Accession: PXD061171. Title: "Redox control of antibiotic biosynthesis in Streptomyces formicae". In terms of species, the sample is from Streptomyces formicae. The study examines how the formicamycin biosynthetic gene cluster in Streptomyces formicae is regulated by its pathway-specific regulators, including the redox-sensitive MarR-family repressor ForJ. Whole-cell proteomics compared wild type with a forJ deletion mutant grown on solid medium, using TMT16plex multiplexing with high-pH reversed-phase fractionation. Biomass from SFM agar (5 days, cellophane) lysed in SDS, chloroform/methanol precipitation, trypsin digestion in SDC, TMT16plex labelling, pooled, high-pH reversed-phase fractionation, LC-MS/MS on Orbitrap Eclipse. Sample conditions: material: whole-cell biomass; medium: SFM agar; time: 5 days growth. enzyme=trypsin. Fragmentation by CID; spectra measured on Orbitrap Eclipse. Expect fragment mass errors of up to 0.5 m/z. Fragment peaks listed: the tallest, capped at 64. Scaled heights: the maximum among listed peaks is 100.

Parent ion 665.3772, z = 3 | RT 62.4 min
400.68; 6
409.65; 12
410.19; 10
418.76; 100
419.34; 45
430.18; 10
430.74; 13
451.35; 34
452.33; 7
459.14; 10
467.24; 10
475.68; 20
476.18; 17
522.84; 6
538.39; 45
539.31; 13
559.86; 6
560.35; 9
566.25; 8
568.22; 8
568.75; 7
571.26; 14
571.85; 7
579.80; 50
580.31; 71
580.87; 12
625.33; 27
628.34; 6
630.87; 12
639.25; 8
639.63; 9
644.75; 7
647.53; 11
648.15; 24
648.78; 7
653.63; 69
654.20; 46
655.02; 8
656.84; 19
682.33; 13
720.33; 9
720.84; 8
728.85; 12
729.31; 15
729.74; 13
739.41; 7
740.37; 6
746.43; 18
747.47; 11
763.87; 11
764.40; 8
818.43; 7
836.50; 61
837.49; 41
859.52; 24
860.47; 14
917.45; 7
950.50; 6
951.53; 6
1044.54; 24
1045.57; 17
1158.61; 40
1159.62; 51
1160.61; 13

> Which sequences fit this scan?
(tmtpro)-AALGELGQNPGGSSK(tmtpro)
Conf.: very high
Lower-ranked matches: -

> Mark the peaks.
418.76 is y6^2, 419.34 is a2, 451.35 is y1, 452.33 is y1 iso1, 475.68 is y7^2, 522.84 is b8^2, 538.39 is y2, 539.31 is y2 iso1, 560.35 is b3, 568.22 is y9^2, 580.31 is b9^2, 625.33 is y3, 628.34 is b10^2, 656.84 is b11^2, 682.33 is y4, 728.85 is b13^2, 739.41 is y5, 746.43 is b5, 747.47 is b5 iso1, 818.43 is y6-H2O, 836.50 is y6, 837.49 is y6 iso1, 859.52 is b6, 860.47 is b6 iso1, 950.50 is y7, 1044.54 is b8, 1045.57 is b8 iso1, 1158.61 is b9